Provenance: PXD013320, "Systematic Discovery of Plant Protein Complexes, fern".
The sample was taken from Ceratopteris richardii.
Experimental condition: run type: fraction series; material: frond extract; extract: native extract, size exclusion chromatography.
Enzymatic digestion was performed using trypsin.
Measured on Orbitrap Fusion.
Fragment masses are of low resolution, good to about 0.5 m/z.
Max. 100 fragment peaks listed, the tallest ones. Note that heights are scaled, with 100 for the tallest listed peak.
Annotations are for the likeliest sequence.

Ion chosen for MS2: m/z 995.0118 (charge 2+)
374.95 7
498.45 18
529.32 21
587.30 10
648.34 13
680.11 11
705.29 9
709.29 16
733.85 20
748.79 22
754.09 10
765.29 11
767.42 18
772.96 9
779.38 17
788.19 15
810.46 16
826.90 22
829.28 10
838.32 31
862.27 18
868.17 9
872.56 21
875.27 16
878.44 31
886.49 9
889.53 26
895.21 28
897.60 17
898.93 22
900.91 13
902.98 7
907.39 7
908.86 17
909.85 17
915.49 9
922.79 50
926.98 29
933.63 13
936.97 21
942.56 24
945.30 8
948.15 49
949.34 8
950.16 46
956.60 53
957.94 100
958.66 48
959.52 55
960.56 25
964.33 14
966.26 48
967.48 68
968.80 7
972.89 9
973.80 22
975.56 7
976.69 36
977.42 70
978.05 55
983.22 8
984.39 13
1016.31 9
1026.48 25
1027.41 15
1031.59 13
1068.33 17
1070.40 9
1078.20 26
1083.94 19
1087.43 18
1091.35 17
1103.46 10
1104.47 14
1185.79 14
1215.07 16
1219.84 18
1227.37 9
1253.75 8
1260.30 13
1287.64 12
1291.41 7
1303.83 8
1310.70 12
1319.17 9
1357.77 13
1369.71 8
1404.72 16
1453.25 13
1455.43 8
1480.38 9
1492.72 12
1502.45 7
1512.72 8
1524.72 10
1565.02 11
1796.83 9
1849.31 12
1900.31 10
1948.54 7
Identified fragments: 587.30 -> y5, 1103.46 -> y11, 1291.41 -> y13, 1404.72 -> y14, 895.21 -> y18^2+, 959.52 -> y19^2+, 498.45 -> b5, 886.49 -> b9, 767.42 -> b8-18, 1026.48 -> b11-18, 1796.83 -> b19-18, 1027.41 -> b11-18 13C
Candidates, best first:
  AEPSLSLSTSAPSSSPLTTR: 0.90
Calculated monoisotopic mass: 1988.0062 Da
Precursor mass error: +1.4 ppm
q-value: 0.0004
Protein match: PH domain-containing protein (KP509_09G086500, A0A8T2UA04)
Position in protein: 108-127
Protein's organism: Ceratopteris richardii
Neutral mass: 1988.009 Da